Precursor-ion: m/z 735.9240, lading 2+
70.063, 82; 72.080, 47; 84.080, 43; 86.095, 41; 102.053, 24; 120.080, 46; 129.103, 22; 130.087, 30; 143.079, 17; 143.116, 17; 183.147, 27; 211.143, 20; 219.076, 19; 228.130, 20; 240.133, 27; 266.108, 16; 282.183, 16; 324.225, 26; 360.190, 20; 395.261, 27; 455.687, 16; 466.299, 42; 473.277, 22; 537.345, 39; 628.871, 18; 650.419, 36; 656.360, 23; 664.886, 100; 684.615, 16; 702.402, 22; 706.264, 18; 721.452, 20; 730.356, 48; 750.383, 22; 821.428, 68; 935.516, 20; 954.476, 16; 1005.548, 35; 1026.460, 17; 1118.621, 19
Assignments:
360.190,y3
473.277,y4
750.383,y6
821.428,y7
1005.548,y9
1118.621,y10
664.886,y12++
143.079,b2
240.133,b3
466.299,b5
537.345,b6
650.419,b7
721.452,b8
656.360,y12-NH3++
183.147,PL-CO internal
211.143,PL internal
324.225,PLI internal
395.261,APLI internal
70.063,imm(P)
86.095,imm(L/I)
Sequence: AAPLIALANYIANR
How sure: very strong
Elemental formula: C67H111N19O18
Error: -1.4 ppm
Share of listed intensity explained: 59%
Cleavages seen: 9 of 13
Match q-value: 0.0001
Precursor neutral mass: 1469.833 Da
Residues the ladder does not order: N9-Y10, A12-R14

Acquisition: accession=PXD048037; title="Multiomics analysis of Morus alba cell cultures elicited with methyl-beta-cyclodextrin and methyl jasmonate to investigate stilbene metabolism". The sample was sourced from Morus alba. The sample: material: suspension culture cells; extract: total protein, phenol extraction, tryptic digest. enzyme=trypsin. Run on 6550 iFunnel Q-TOF LC/MS, fragmented with CID.